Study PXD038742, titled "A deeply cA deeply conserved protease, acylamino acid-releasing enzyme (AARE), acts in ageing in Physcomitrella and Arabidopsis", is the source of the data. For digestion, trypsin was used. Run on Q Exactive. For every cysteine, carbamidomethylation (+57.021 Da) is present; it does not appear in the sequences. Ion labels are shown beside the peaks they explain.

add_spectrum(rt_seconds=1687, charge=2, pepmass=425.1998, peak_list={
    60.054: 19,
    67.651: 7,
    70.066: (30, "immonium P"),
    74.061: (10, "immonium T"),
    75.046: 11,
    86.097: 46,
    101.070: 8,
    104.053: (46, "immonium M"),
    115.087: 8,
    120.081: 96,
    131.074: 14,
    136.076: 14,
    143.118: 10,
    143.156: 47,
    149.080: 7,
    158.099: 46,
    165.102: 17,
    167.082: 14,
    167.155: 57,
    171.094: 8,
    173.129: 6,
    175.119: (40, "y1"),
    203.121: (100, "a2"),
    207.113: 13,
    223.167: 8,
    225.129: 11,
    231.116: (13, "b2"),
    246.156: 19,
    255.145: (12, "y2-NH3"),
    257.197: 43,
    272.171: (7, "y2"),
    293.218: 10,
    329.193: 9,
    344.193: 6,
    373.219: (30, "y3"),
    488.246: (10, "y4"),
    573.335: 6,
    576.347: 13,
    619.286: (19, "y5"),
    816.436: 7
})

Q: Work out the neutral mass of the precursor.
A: The calculation (m/z − 1.00728) × 2 returns 848.385 Da.

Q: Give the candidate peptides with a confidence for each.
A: MVMDTPR - 0.99